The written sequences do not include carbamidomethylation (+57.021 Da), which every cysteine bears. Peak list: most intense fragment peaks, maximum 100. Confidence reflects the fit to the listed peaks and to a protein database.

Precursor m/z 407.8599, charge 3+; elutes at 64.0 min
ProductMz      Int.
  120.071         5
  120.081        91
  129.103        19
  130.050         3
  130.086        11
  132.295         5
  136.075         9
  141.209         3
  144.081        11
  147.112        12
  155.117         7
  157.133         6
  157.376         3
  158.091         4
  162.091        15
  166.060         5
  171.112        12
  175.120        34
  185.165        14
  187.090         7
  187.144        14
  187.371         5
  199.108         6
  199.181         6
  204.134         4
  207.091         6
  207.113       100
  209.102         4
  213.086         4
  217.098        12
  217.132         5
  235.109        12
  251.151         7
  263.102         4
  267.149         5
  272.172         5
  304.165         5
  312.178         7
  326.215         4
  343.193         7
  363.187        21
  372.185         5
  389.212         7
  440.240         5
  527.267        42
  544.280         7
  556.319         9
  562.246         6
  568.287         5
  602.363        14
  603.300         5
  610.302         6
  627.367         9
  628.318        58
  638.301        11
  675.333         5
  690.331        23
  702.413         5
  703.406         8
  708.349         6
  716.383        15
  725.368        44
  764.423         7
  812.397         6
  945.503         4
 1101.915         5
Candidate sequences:
1. SFFDPTSQHR [secure]
Formula: C54H76N16O17
Precursor error: +0.4 ppm
Matched intensity: 56%
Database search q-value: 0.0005
Organism: Homo sapiens
Neutral mass: 1220.558 Da
Order not shown by the fragments: S1-F2, F3-D4
Peak labels: 120.08 imm F; 158.09 y1-NH3; 171.11 int(PT-CO); 175.12 y1; 199.11 int(PT); 207.11 a2; 213.09 int(DP); 217.10 b2-H2O; 235.11 b2; 263.10 int(FD); 312.18 y2; 363.19 y6++; 440.24 y3; 527.27 y4; 610.30 y5-H2O; 628.32 y5; 708.35 y6-NH3; 725.37 y6

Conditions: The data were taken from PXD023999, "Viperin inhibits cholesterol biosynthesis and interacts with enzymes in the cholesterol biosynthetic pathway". Organism of origin: Homo sapiens. Recorded for this sample: strain: HEK293T; material: cells; genotype: 3x-FLAG-viperin overexpression; treatment: anti-FLAG pull-down; extract: anti-FLAG immunoprecipitation. The peptides come from proteins digested with trypsin. For these measurements the instrument was Orbitrap Fusion and fragmentation was done by HCD.